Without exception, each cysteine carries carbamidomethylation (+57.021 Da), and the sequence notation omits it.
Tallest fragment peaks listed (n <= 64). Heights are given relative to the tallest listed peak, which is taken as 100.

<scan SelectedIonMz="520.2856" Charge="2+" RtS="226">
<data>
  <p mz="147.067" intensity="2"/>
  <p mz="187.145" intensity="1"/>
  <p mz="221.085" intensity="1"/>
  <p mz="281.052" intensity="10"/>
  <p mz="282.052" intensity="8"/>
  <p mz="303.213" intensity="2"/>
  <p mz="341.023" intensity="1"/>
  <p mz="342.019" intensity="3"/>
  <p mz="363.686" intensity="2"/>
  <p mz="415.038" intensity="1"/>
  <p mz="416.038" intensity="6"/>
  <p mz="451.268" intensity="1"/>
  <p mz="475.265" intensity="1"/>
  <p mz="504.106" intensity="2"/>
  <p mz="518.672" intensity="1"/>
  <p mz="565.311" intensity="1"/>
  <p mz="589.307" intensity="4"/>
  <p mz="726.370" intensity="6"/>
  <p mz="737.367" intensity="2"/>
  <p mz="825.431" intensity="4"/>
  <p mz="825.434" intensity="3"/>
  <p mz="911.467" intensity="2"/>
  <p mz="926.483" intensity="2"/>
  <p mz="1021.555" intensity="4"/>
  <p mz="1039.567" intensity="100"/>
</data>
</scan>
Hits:
1. ITVHNGDRK	confident, 99%
Modifications: none
Chemical formula: C43H74N16O14
Theoretical neutral mass: 1038.5570 Da
Precursor mass error: -0.4 ppm
Matched intensity: 74%
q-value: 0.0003
What each peak is:
- 303.213: y2
- 475.265: y4
- 589.307: y5
- 726.370: y6
- 363.686: y6²⁺
- 825.431: y7
- 926.483: y8
- 451.268: b4
- 565.311: b5
- 737.367: b7
- 187.145: a2
- 1039.567: parent

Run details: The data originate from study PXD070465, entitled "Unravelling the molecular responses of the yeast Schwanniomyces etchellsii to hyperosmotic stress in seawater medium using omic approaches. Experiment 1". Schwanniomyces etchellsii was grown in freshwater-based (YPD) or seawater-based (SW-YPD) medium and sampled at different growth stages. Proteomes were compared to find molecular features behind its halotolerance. Experimental condition: organism: Schwanniomyces etchellsii; strain: CECT 11406; material: yeast cells. Digestion protease: trypsin. The measurements were made on TripleTOF 6600+.